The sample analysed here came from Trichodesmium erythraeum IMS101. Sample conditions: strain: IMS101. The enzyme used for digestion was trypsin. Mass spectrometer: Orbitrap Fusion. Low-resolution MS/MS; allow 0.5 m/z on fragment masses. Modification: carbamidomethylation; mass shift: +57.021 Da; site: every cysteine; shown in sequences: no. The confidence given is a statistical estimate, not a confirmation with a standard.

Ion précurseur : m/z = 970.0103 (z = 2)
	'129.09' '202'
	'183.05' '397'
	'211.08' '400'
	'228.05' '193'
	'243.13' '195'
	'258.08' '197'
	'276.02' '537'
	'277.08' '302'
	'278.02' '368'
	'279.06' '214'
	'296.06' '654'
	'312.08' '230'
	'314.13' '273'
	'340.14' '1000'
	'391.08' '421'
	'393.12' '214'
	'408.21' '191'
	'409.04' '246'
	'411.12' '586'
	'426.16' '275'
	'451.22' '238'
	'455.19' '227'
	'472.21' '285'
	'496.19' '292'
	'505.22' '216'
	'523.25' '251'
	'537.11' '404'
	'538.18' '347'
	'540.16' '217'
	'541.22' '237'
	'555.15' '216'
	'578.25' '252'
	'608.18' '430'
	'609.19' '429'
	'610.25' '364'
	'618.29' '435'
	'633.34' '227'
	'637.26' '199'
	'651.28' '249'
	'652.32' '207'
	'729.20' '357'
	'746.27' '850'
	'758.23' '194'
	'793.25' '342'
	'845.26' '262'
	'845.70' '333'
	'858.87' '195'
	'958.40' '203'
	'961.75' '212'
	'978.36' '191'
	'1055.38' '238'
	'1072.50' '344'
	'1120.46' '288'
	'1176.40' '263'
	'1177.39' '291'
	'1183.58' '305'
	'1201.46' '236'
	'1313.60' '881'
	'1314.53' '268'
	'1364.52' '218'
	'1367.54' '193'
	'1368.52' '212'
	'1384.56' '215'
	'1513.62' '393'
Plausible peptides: {"QSPLEALQNLVQNLDEK": "firm"}
PTMs: none
Molecular formula: C83H139N23O30
Theoretical neutral mass: 1938.0058 Da
Bond coverage: 10 of 16
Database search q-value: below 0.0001
Precursor neutral mass: 1938.006 Da
Stretches of unproven order: Q1-L4, L7-Q8, N13-L14, E16-K17
Peak identities:
y2	276.02
y3	391.08
y5	618.29
y6	746.27
y7	845.26
y8	958.40
y9	1072.50
y11	1313.60
y12	1384.56
y13	1513.62
b4	426.16
b5	555.15
y1-H2O	129.09
y2-H2O	258.08
y6-NH3	729.20
y9-NH3	1055.38
y12-NH3	1367.54
b3-NH3	296.06
b4-H2O	408.21
b4-NH3	409.04
b6-H2O	608.18
b5-H2O or y9++	537.11
y11 isotope	1314.53